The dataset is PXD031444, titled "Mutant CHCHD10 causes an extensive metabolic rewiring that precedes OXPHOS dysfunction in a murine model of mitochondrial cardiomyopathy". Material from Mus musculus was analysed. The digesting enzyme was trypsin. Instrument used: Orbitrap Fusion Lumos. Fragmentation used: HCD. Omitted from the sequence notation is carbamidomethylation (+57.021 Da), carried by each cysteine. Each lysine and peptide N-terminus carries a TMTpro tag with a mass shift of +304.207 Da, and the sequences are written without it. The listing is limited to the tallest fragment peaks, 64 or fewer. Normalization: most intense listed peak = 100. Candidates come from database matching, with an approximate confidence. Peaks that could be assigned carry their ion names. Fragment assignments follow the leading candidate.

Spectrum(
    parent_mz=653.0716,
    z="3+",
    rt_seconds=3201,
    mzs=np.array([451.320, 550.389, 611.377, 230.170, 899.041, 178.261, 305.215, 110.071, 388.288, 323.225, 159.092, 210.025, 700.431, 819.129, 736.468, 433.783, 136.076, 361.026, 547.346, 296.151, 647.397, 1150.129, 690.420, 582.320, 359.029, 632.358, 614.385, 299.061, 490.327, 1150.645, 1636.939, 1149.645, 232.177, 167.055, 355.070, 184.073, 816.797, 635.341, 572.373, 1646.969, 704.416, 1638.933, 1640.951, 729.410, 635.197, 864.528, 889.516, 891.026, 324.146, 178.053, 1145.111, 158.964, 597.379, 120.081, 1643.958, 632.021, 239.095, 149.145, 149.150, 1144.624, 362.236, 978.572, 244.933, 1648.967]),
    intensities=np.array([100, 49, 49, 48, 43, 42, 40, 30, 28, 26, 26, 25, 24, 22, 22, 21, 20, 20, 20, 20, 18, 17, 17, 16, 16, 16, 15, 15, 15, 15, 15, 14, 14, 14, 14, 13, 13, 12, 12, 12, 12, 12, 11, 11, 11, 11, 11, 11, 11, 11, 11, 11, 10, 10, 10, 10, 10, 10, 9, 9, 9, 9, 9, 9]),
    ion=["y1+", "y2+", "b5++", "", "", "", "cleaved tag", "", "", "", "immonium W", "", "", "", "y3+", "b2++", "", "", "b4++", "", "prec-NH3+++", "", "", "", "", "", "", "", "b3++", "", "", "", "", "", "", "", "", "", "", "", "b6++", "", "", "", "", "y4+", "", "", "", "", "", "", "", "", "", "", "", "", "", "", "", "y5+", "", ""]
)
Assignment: KEINQWVK
ID confidence: very strong
Calculated mass: 1956.1978 Da; Precursor mass error: -2.5 ppm; Bond coverage: 6 of 7; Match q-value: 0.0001; Observed mass: 1956.193 Da